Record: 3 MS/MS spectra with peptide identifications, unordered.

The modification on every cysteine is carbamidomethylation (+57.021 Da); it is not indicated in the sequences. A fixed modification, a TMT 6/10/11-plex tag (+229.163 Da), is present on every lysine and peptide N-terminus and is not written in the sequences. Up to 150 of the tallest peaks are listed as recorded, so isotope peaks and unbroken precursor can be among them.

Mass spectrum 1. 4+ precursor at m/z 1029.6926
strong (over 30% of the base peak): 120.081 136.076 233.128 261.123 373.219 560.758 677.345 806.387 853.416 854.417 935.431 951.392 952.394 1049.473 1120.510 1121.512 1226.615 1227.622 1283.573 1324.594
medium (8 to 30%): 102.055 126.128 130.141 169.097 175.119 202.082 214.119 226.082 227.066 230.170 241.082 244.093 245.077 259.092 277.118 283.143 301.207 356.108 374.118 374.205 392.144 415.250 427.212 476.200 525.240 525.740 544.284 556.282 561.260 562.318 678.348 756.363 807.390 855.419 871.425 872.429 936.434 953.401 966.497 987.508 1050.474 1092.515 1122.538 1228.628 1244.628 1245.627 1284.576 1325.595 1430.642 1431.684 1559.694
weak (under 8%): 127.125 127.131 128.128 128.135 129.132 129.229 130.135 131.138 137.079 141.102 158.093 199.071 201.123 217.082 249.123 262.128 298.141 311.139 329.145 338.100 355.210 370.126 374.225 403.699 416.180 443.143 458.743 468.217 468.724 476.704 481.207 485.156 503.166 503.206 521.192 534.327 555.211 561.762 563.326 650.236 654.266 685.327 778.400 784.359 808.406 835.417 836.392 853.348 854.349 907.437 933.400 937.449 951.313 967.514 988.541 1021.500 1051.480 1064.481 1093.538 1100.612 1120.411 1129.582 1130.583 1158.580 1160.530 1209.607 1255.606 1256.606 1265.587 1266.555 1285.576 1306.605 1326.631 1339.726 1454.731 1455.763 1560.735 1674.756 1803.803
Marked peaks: y1 = 175.119 | y3 = 373.219 | y5 = 654.266 | y8 = 951.392 | y8++ = 476.200 | y9 = 1064.481 | y11 = 1324.594 | b1 = 301.207 | b2 = 415.250 | b3 = 562.318 | b4 = 677.345 | b5 = 806.387 | b6 = 935.431 | b7 = 1049.473 | b8 = 1120.510 | b9 = 1283.573 | b10 = 1430.642 | b11 = 1559.694 | y1-NH3 = 158.093 | y3-H2O = 355.210 | y5-H3PO4 = 556.282 | y6-H3PO4 = 685.327 | y7-H3PO4 = 756.363 | y8-H3PO4 = 853.416 | y8-H3PO4++ = 427.212 | y9-H3PO4 = 966.497 | y11-H3PO4 = 1226.615 | y13-H3PO4 = 1454.731 | b9-NH3 = 1266.555 | a3 = 534.327 | a6 = 907.437 | a8 = 1092.515 | int PA-CO = 141.102 | int PA = 169.097 | int SN = 202.082 | int NV = 214.119 | int DE-CO = 217.082 | int EN-H2O = 226.082 | int DE-H2O = 227.066 | int PY-CO = 233.128 | int EE-H2O = 241.082 | int EN = 244.093 | int DE = 245.077 | int FE-CO = 249.123 | int EE = 259.092 | int PY = 261.123 | int FE = 277.118 | int YF-CO = 283.143 | int PAE = 298.141 | int YF = 311.139 | int NVD = 329.145 | int DEE-H2O = 356.108 | int DEE = 374.118 | int LPY = 374.205 | int FDE = 392.144 | int SNVD = 416.180 | int FDEE = 521.192 | int YFED = 555.211 | immonium E = 102.055 | immonium F = 120.081 | immonium Y = 136.076 | intact tag = 230.170 | tag reporter = 126.128 | tag reporter = 127.125 | tag reporter = 127.131 | tag reporter = 128.128 | tag reporter = 128.135 | tag reporter = 129.132 | tag reporter = 130.135 | tag reporter = 130.141 | tag reporter = 131.138 | immonium Y isotope = 137.079 | int PY isotope = 262.128 | y3 isotope = 374.225 | y8++ isotope = 476.704 | b3 isotope = 563.326 | b4 isotope = 678.348 | b5 isotope = 807.390 | y8-H3PO4 isotope = 854.417 | y8-H3PO4 2nd isotope = 855.419 | b6 isotope = 936.434 | y8 isotope = 952.394 | y8 2nd isotope = 953.401 | b7 isotope = 1050.474 | b7 2nd isotope = 1051.480 | b8 isotope = 1121.512 | y11-H3PO4 isotope = 1227.622 | y11-H3PO4 2nd isotope = 1228.628 | b9 isotope = 1284.576 | b9 2nd isotope = 1285.576 | y11 isotope = 1325.595
Shortlist: {"ANFDEENAYFEDEEEDSSNVDLPYIPAENS[Phospho]PTR": "99%"}
Chemical formula: C171[13C]4H253N41[15N]O71P | Monoisotopic mass: 4114.7320 Da

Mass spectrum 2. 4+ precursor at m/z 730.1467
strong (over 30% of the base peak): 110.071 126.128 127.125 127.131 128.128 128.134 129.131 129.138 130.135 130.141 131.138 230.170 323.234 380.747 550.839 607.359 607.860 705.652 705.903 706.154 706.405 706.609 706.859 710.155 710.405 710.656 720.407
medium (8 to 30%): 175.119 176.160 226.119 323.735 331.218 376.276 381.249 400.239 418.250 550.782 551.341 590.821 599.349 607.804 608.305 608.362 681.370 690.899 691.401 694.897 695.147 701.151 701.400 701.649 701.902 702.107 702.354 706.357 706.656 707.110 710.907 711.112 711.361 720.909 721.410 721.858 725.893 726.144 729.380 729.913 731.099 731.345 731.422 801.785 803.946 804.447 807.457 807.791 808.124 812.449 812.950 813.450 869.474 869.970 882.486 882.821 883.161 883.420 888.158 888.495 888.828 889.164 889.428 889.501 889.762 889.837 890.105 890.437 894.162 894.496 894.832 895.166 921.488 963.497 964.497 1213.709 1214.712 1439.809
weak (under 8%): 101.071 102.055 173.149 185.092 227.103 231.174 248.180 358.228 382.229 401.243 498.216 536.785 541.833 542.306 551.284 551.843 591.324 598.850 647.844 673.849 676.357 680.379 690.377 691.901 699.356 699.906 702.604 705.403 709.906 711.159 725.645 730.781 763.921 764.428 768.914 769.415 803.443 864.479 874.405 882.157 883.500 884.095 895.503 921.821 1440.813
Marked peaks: y1 = 175.119 | y3++ = 323.234 | y4++ = 380.747 | y8 = 1213.709 | y8++ = 607.359 | y10 = 1439.809 | y10++ = 720.407 | y11++ = 763.921 | y12++ = 812.449 | y13++ = 869.474 | y17+++ = 807.457 | b1 = 331.218 | b2 = 498.216 | b6++ = 590.821 | b7++ = 647.844 | y12-H2O++ = 803.443 | b2-H3PO4 = 400.239 | b6-H3PO4++ = 541.833 | b7-H3PO4++ = 598.850 | b9-H3PO4++ = 690.899 | b11-H3PO4++ = 803.946 | precursor-H3PO4++++ = 705.652 | precursor-H2O++++ = 725.645 | precursor-NH3++++ = 725.893 | int DDIK = 701.400 | immonium Q = 101.071 | immonium E = 102.055 | intact tag = 230.170 | tag reporter = 126.128 | tag reporter = 127.125 | tag reporter = 127.131 | tag reporter = 128.128 | tag reporter = 128.134 | tag reporter = 129.131 | tag reporter = 129.138 | tag reporter = 130.135 | tag reporter = 130.141 | tag reporter = 131.138 | intact tag isotope = 231.174 | y3++ isotope = 323.735 | y4++ isotope = 381.249 | b2-H3PO4 isotope = 401.243 | b6++ isotope = 591.324 | b7-H3PO4++ isotope = 599.349 | y8++ isotope = 607.860 | y8++ 2nd isotope = 608.362 | b9-H3PO4++ isotope = 691.401 | b9-H3PO4++ 2nd isotope = 691.901 | precursor-H3PO4++++ isotope = 705.903 | precursor-H3PO4++++ 2nd isotope = 706.154 | precursor-H3PO4++++ 3rd isotope = 706.405 | y10++ isotope = 720.909 | y10++ 2nd isotope = 721.410 | precursor-NH3++++ isotope = 726.144 | y11++ isotope = 764.428 | b11-H3PO4++ isotope = 804.447 | y17+++ isotope = 807.791 | y17+++ 2nd isotope = 808.124 | y12++ isotope = 812.950 | y12++ 2nd isotope = 813.450 | y13++ isotope = 869.970 | y8 isotope = 1214.712 | y10 isotope = 1440.813
Shortlist: {"TS[Phospho]PLKDNPSPEPQLDDIKR": "99%"}
Chemical formula: C116[13C]12H213N29[15N]3O42P | Monoisotopic mass: 2916.5566 Da

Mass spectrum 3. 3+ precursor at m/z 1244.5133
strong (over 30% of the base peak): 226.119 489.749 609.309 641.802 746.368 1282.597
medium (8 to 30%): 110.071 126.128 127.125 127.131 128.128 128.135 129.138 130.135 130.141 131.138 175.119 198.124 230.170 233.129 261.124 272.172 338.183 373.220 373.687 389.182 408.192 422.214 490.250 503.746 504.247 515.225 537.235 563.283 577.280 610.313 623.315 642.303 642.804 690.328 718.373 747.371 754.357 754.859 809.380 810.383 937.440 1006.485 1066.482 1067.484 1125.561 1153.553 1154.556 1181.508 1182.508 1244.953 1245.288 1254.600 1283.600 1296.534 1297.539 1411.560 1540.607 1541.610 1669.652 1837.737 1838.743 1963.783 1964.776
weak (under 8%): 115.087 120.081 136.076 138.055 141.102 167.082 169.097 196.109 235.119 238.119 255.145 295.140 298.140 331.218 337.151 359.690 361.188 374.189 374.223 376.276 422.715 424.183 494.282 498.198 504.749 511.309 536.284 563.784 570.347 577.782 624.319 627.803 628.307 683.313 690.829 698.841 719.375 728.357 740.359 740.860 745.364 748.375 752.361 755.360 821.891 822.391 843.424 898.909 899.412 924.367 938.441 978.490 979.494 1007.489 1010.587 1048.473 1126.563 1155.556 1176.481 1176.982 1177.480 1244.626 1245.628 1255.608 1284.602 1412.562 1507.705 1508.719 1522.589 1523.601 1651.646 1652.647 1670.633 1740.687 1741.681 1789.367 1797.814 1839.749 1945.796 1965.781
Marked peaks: y1 = 175.119 | y2 = 272.172 | y3 = 373.220 | y4 = 536.284 | y5 = 623.315 | y6 = 752.361 | y7 = 809.380 | y8 = 937.440 | y9 = 1066.482 | y10 = 1181.508 | y11 = 1296.534 | y12 = 1411.560 | y13 = 1540.607 | y14 = 1669.652 | y15 = 1740.687 | y16 = 1837.737 | b1 = 331.218 | b2 = 494.282 | b3 = 609.309 | b4 = 746.368 | b4++ = 373.687 | b5 = 843.424 | b5++ = 422.214 | b6 = 1006.485 | b6++ = 503.746 | b7 = 1153.553 | b7++ = 577.280 | b8 = 1282.597 | b8++ = 641.802 | b9++ = 690.328 | b10 = 1507.705 | b10++ = 754.357 | y2-NH3 = 255.145 | y9-H2O = 1048.473 | y13-H2O = 1522.589 | y14-H2O = 1651.646 | y18-H3PO4 = 1963.783 | y21-H3PO4++ = 1176.481 | b4-H2O = 728.357 | b13-H3PO4++ = 898.909 | a4 = 718.373 | a6 = 978.490 | a7 = 1125.561 | a8 = 1254.600 | int PA-CO = 141.102 | int PA = 169.097 | int PQ-CO = 198.124 | int PQ = 226.119 | int PY-CO = 233.129 | int HP = 235.119 | int PY = 261.124 | int PAE = 298.140 | int PQY = 389.182 | int PYF = 408.192 | int PYFE = 537.235 | immonium H = 110.071 | immonium F = 120.081 | immonium Y = 136.076 | intact tag = 230.170 | tag reporter = 126.128 | tag reporter = 127.125 | tag reporter = 127.131 | tag reporter = 128.128 | tag reporter = 128.135 | tag reporter = 129.138 | tag reporter = 130.135 | tag reporter = 130.141 | tag reporter = 131.138 | b4++ isotope = 374.189 | y3 isotope = 374.223 | b5++ isotope = 422.715 | b6++ isotope = 504.247 | b6++ 2nd isotope = 504.749 | b7++ isotope = 577.782 | b3 isotope = 610.313 | y5 isotope = 624.319 | b8++ isotope = 642.303 | b8++ 2nd isotope = 642.804 | b9++ isotope = 690.829 | a4 isotope = 719.375 | b4 isotope = 747.371 | b4 2nd isotope = 748.375 | b10++ isotope = 754.859 | b10++ 2nd isotope = 755.360 | y7 isotope = 810.383 | b13-H3PO4++ isotope = 899.412 | y8 isotope = 938.441 | a6 isotope = 979.494 | b6 isotope = 1007.489 | y9 isotope = 1067.484 | a7 isotope = 1126.563 | b7 isotope = 1154.556 | b7 2nd isotope = 1155.556 | y21-H3PO4++ isotope = 1176.982 | y21-H3PO4++ 2nd isotope = 1177.480 | y10 isotope = 1182.508 | a8 isotope = 1255.608 | b8 isotope = 1283.600 | b8 2nd isotope = 1284.602 | y11 isotope = 1297.539 | y12 isotope = 1412.562 | b10 isotope = 1508.719 | y13-H2O isotope = 1523.601 | y13 isotope = 1541.610 | y14-H2O isotope = 1652.647 | y15 isotope = 1741.681 | y16 isotope = 1838.743 | y16 2nd isotope = 1839.749 | y18-H3PO4 isotope = 1964.776 | y18-H3PO4 2nd isotope = 1965.781
Shortlist: {"TYDHPYFEPQYGS[Phospho]PAEEDDDEQGESYTPR": "99%"}
Chemical formula: C157[13C]4H221N37[15N]O63P | Monoisotopic mass: 3730.5100 Da

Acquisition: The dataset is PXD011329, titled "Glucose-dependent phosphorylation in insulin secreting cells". Sample origin: Rattus norvegicus. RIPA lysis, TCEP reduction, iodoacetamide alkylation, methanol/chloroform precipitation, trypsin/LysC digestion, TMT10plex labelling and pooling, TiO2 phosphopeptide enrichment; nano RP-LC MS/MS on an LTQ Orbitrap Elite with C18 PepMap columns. Enzymatic digestion was performed using trypsin. Instrument = LTQ Orbitrap Elite.